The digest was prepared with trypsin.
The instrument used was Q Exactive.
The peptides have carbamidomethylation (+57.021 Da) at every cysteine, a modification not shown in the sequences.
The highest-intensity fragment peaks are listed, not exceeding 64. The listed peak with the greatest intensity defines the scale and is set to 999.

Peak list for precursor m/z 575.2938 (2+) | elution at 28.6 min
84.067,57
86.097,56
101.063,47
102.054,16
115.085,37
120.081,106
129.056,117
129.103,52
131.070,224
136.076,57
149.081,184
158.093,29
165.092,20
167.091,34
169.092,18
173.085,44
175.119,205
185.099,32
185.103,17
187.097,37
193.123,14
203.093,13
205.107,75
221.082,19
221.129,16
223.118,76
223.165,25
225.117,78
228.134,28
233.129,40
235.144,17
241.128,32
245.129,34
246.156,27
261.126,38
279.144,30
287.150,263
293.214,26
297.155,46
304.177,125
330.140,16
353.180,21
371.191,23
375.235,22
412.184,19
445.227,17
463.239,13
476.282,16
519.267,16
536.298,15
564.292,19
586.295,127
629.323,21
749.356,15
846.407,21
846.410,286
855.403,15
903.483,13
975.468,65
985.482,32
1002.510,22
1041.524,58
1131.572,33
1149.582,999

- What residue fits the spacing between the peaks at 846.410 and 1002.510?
  The gap equals 156.100 and corresponds to arginine (R), which has a residue mass of 156.101.

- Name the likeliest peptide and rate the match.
  * FRPYPAAGDR - 99%

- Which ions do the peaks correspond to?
  1149.582 [p], 846.410 [y8], 287.150 [b2-NH3], 175.119 [y1], 586.295 [y6], 304.177 [b2], 120.081 [immonium F], 975.468 [b9], 136.076 [immonium Y], 297.155 [internal-PAAG], 985.482 [y9-NH3], 158.093 [y1-NH3], 1002.510 [y9], 564.292 [b4], 412.184 [internal-PAAGD], 330.140 [y3-NH3], 749.356 [y7], 536.298 [a4]

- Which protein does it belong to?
  RRM domain-containing protein (LOC112275467, A0A2K1L0T0, Physcomitrium patens), residues 514 to 523; the same sequence is also encoded elsewhere (other genes: 1).